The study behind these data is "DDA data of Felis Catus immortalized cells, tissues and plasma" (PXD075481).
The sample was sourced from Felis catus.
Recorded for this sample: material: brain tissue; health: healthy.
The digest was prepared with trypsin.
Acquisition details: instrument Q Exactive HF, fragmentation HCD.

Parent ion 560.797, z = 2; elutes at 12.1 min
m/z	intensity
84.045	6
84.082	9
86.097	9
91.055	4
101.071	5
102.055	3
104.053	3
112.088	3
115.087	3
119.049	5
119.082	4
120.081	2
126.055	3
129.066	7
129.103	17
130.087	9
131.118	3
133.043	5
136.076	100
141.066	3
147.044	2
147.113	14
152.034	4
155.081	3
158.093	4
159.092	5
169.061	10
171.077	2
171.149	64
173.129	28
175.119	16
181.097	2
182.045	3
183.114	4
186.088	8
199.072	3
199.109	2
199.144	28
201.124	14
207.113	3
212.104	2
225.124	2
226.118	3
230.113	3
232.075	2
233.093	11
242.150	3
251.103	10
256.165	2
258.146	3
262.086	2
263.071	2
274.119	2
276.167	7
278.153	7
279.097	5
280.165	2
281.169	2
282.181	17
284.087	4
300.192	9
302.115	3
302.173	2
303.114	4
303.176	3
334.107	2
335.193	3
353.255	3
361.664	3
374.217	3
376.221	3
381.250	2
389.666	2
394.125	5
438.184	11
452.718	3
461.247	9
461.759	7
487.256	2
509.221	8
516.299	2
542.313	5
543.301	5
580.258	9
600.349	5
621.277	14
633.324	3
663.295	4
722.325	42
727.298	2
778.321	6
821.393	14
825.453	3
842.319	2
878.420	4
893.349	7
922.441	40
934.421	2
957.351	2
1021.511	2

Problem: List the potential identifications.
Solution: VVTVTC(cam)SAGAR
How sure: 99%
Next best: nothing close

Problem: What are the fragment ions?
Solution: 112.088 (R-NH3 immonium), 133.043 (C(cam) immonium), 158.093 (y1-NH3), 171.149 (a2), 175.119 (y1), 199.144 (b2), 282.181 (b3-H2O), 300.192 (b3), 302.173 (TVT internal), 303.176 (y3), 361.664 (y7²⁺), 374.217 (y4), 381.250 (b4-H2O), 452.718 (y9-H2O²⁺), 461.247 (y5), 621.277 (y6), 722.325 (y7), 821.393 (y8), 922.441 (y9), 1021.511 (y10)
Looks chimeric with: YDDM(ox)AAC(cam)MK [z=2] - 147.113 (y1), 278.153 (y2), 279.097 (b2), 394.125 (b3), 438.184 (y3), 509.221 (y4), 580.258 (y5), 727.298 (y6), 842.319 (y7), 957.351 (y8)